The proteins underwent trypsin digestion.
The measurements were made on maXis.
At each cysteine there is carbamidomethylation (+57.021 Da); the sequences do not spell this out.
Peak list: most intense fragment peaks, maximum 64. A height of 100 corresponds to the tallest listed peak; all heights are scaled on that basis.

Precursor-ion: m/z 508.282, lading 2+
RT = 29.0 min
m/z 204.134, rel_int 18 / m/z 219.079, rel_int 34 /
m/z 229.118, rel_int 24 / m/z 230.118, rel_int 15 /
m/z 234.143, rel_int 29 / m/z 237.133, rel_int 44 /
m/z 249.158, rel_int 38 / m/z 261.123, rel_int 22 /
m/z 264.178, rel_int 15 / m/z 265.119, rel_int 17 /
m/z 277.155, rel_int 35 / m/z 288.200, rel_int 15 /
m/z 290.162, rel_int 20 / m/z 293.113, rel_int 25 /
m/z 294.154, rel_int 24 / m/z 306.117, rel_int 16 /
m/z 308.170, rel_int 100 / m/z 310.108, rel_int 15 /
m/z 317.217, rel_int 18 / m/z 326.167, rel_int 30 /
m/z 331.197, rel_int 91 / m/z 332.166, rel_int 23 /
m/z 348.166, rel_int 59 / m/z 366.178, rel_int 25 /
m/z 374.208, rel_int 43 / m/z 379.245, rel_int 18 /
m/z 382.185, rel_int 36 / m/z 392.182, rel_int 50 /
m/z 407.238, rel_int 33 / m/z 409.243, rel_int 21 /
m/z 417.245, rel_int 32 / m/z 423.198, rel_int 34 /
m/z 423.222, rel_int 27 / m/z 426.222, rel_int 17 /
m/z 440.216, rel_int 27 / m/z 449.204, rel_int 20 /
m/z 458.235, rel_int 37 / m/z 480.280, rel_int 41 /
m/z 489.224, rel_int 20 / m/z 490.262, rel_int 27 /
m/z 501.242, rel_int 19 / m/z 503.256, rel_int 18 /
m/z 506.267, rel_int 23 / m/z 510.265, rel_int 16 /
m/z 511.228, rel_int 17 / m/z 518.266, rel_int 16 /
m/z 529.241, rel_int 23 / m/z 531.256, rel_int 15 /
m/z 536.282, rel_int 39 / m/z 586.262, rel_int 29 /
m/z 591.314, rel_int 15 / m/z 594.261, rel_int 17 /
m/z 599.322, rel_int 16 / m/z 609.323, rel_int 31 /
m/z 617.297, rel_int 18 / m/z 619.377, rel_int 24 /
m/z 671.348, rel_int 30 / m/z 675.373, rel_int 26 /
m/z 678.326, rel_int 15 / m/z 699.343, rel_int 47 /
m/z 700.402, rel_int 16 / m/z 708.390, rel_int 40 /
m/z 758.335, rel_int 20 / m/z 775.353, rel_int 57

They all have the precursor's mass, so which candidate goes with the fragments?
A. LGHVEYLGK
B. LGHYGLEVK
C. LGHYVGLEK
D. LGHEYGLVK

(A)

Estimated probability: 0.99
Peak identities: 204.13 -> y2 | 317.22 -> y3 | 480.28 -> y4 | 609.32 -> y5 | 708.39 -> y6 | 308.17 -> b3 | 407.24 -> b4 | 536.28 -> b5 | 699.34 -> b6 | 591.31 -> y5-H2O | 290.16 -> b3-H2O | 518.27 -> b5-H2O | 426.22 -> b8-H2O++ | 379.25 -> a4 | 671.35 -> a6 | 294.15 -> internal GHV | 348.17 -> internal HVE-H2O | 366.18 -> internal HVE | 392.18 -> internal VEY | 423.20 -> internal GHVE | 529.24 -> internal HVEY